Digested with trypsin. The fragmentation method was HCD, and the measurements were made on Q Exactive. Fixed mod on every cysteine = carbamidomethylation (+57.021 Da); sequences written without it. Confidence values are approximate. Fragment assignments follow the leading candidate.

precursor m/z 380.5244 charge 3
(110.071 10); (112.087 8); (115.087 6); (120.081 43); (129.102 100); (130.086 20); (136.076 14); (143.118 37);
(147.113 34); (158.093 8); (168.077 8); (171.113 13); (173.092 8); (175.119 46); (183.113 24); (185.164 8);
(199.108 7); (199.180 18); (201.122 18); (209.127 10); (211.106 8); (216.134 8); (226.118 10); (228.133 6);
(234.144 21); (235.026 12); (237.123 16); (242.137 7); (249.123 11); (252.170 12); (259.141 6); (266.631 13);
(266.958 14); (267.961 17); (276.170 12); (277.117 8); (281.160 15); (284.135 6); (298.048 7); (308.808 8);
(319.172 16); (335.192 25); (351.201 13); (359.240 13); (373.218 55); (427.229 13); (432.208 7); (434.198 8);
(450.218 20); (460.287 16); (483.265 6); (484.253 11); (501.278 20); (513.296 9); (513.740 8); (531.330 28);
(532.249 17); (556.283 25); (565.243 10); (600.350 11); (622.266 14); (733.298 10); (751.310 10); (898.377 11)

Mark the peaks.
| m/z | ion |
|---|---|
| 147.11 | y1 +K |
| 234.14 | y2 +S |
| 335.19 | y3 +T |
| 450.22 | y4 +D |
| 565.24 | y5 +N[Deamidated] |
| 622.27 | y6 +G |
| 751.31 | y7 +E |
| 898.38 | y8 +F |
| 513.74 | y9(2+) +K |
| 129.10 | y1-H2O |
| 130.09 | y1-NH3 |
| 216.13 | y2-H2O |
| 432.21 | y4-H2O |
| 733.30 | y7-H2O |
| 120.08 | F immonium |

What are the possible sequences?
IKFEGN[Deamidated]DTSK
ID confidence: confident, 99%

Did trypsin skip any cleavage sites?
1, located after K2.

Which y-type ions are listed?
y1, y2, y3, y4, y5, y6, y7, y8 and y9.

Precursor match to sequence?
The error is +0.7 ppm, given a calculated m/z of 380.5241.

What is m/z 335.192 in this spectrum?
It is y3 at m/z 335.192: the last 3 residues (TSK), charge 1+.